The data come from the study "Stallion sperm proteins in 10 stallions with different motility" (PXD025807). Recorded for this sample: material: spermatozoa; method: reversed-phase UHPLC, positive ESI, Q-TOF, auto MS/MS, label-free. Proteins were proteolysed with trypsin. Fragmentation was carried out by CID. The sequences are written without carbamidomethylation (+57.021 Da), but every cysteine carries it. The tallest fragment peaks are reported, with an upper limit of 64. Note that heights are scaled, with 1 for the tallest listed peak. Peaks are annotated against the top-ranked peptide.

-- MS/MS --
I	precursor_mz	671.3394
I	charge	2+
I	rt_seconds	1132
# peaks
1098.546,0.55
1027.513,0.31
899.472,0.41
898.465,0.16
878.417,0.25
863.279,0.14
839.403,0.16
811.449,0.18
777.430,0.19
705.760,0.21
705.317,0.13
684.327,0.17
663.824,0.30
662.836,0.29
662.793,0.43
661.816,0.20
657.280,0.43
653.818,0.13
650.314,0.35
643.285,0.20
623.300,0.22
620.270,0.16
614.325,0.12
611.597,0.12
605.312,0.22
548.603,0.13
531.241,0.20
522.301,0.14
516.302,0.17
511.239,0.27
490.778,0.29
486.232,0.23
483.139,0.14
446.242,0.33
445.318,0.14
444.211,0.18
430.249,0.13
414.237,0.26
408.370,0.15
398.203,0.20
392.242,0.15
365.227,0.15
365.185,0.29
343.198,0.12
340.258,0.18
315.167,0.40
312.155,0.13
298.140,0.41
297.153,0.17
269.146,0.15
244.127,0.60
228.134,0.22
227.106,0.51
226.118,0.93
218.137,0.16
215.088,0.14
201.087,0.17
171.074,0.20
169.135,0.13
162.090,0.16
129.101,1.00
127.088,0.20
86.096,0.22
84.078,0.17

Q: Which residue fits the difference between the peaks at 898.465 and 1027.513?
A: The gap equals 129.048 and corresponds to glutamate (E), which has a residue mass of 129.043.

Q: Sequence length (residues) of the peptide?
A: The peptide has 12 residues.

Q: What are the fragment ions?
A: {"y3 +SMK": 365.185, "y7": 811.449, "y8 +S": 898.465, "y9 +E": 1027.513, "y10 +A": 1098.546, "b2 +DK": 244.127, "b3 +A": 315.167, "b4 +E": 444.211, "b5 +S": 531.241, "b8 +FSL": 878.417, "y1-H2O": 129.101, "y4-H2O": 446.242, "y11-NH3 2+": 605.312, "b2-H2O": 226.118, "b2-NH3": 227.106, "b3-H2O": 297.153, "b3-NH3": 298.140, "precursor-NH3 2+": 662.836, "imm. L/I": 86.096}

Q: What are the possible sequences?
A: DKAESFSLVSMK - 99%

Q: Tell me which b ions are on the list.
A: b2, b3, b4, b5 and b8.

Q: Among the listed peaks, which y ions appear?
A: y3, y7, y8, y9 and y10.